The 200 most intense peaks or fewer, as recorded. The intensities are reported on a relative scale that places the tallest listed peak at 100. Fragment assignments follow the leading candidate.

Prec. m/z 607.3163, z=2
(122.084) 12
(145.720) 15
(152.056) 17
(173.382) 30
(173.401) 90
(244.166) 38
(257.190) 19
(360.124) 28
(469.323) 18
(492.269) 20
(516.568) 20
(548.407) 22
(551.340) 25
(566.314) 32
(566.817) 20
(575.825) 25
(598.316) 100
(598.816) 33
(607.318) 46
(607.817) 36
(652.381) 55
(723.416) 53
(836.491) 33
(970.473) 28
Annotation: 244.166 is y2; 551.340 is y5; 652.381 is y6; 723.416 is y7; 836.491 is y8; 492.269 is y9^2+; 970.473 is b9; 360.124 is b3-18; 598.316 is p-18^2+; 607.318 is p^2+; 598.816 is p-18^2+ iso1; 607.817 is p^2+ iso1
Rank 1: ETM(ox)LATGHLPK - 99%
Modifications: oxidation on M3 | Elemental formula: C52H88N14O17S | Error: +0.6 ppm | Backbone bonds with an ion: 6 of 10 | Species: Ferrimicrobium acidiphilum | Precursor neutral mass: 1212.618 Da | Residues the ladder does not order: E1-T2, G7-L9, P10-K11

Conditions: The sample comes from Ferrimicrobium acidiphilum DSM 19497. Proteins were subjected to digestion with trypsin. The spectra come from Orbitrap Fusion, and fragmentation was by HCD.